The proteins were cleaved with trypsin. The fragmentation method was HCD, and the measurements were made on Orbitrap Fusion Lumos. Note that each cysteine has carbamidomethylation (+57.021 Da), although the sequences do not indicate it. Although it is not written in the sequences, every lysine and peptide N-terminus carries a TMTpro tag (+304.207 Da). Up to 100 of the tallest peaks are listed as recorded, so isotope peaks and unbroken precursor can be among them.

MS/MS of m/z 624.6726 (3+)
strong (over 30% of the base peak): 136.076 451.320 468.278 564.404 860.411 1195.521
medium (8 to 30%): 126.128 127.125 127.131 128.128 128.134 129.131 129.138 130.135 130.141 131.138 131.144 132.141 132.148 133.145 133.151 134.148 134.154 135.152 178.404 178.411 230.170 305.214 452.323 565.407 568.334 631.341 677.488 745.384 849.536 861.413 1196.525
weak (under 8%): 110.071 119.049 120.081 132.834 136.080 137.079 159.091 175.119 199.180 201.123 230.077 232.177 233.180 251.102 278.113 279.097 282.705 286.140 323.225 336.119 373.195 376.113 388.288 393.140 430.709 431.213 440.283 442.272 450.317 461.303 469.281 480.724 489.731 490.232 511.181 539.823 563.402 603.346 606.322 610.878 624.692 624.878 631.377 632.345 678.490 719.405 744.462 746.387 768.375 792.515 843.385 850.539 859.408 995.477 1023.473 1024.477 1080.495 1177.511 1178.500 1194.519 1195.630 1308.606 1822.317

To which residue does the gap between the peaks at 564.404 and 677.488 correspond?
The separation is 113.084, consistent with leucine or isoleucine (L/I) at residue mass 113.084.

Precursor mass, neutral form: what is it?
Taking the proton mass 1.00728 off the m/z and then multiplying by 3 gives 1870.996 Da.

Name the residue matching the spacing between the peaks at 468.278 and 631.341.
A gap of 163.063 fits tyrosine (Y), residue mass 163.063.

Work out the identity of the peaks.
y1 451.320
y2 564.404
y2 2+ 282.705
y3 677.488
y4 792.515
y5 849.536
b1 468.278
b2 631.341
b3 745.384
b4 860.411
b5 1023.473
b6 1080.495
b7 1195.521
b8 1308.606
b4-NH3 843.385
b7-H2O 1177.511
a1 440.283
a2 603.346
a5 995.477
internal ND 230.077
internal DY-CO 251.102
internal YN 278.113
internal DY 279.097
internal GDI 286.140
internal DYG 336.119
internal YND 393.140
immonium Y 136.076
cleaved tag 305.214
reporter ion 126.128
reporter ion 127.125
reporter ion 127.131
reporter ion 128.128
reporter ion 128.134
reporter ion 129.131
reporter ion 129.138
reporter ion 130.135
reporter ion 130.141
reporter ion 131.138
reporter ion 131.144
reporter ion 132.141
reporter ion 132.148
reporter ion 133.145
reporter ion 133.151
reporter ion 134.148
reporter ion 134.154
reporter ion 135.152
immonium Y 13C 137.079
y1 13C 452.323
b1 13C 469.281
y2 13C 565.407
b2 13C 632.345
y3 13C 678.490
b3 13C 746.387
y5 13C 850.539
b4 13C 861.413
b5 13C 1024.477
b7 13C 1196.525

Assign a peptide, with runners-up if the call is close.
YYNDYGDIIK (prob. 99%)

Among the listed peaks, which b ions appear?
b1, b2, b3, b4, b5, b6, b7 and b8.

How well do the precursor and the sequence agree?
Taking 624.6727 as the calculated m/z, the error equals -0.1 ppm.

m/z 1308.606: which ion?
m/z 1308.606 is identified as b8, representing the first 8 residues (YYNDYGDI), charge 1+.